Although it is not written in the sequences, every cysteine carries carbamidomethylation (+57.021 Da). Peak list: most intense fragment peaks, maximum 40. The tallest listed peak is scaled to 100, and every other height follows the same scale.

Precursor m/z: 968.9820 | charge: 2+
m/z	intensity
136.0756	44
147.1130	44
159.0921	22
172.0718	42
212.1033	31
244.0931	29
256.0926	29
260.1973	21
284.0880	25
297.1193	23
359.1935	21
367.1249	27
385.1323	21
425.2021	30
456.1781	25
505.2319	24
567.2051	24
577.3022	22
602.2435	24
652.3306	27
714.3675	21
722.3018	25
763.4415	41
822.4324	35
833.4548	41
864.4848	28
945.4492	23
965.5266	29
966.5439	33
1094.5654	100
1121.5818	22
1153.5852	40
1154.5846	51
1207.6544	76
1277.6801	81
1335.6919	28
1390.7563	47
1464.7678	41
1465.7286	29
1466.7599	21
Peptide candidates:
1. GNETAEQIETTFNEILK, almost certain, 99%
Mods: none; Molecular formula: C83H133N21O32; Calculated mass: 1935.9426 Da; Precursor mass error: +3.6 ppm; Bond coverage: 10 of 16
Identified fragments:
y9	1094.5654
y10	1207.6544
y1	147.1130
b2	172.0718
y6	763.4415
y12	1464.7678
y8	965.5266
y11	1335.6919
y7	864.4848
b5-NH3	456.1781
b3-NH3	284.0880
b6	602.2435
y2	260.1973
b4-NH3	385.1323

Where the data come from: The enzyme used for digestion was trypsin. Fragmentation mode: HCD.